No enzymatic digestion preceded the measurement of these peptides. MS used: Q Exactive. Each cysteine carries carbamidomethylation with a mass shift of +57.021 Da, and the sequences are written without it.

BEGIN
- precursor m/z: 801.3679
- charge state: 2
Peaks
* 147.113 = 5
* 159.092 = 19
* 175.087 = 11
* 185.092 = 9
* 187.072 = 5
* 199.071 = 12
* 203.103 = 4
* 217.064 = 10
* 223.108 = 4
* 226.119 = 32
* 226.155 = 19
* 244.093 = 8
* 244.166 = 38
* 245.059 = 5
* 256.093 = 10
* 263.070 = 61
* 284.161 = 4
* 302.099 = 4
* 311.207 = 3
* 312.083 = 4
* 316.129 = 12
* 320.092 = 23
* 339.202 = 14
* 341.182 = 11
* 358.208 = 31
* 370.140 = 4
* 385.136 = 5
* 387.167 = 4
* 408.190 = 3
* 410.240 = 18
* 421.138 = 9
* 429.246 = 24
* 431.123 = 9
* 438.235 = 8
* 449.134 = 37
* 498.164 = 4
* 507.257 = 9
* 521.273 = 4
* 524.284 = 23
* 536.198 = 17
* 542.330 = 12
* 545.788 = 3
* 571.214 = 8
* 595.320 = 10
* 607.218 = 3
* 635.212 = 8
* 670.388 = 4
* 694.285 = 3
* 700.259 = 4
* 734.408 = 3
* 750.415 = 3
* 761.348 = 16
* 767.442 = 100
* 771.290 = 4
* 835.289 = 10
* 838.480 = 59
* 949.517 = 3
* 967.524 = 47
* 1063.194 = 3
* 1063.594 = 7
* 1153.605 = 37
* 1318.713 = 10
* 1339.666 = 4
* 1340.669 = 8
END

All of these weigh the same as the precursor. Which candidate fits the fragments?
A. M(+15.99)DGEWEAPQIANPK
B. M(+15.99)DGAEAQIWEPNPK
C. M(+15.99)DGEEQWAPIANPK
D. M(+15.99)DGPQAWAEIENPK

Choice A, M(+15.99)DGEWEAPQIANPK. How many b and y ions match? 16 for A, 6 for B, 10 for C and 6 for D.

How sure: 0.99
Annotated peaks: 147.113 (y1+) | 159.092 (imm W) | 187.072 (internal-GE) | 199.071 (b2-CH4SO+) | 226.119 (internal-PQ) | 226.155 (y2-H2O+) | 244.166 (y2+) | 245.059 (b2-H2O+) | 256.093 (b3-CH4SO+) | 263.070 (b2+) | 302.099 (internal-DGE) | 316.129 (internal-EW) | 320.092 (b3+) | 339.202 (internal-PQI) | 341.182 (y3-NH3+) | 358.208 (y3+) | 385.136 (b4-CH4SO+) | 387.167 (internal-WEA) | 410.240 (internal-APQI) | 421.138 (a4+) | 429.246 (y4+) | 431.123 (b4-H2O+) | 449.134 (b4+) | 524.284 (internal-PQIAN) | 542.330 (y5+) | 571.214 (b5-CH4SO+) | 607.218 (a5+) | 635.212 (b5+) | 670.388 (y6+) | 700.259 (b6-CH4SO+) | 750.415 (y7-NH3+) | 767.442 (y7+) | 771.290 (b7-CH4SO+) | 835.289 (b7+) | 838.480 (y8+) | 949.517 (y9-H2O+) | 967.524 (y9+) | 1153.605 (y10+) | 1339.666 (y12+)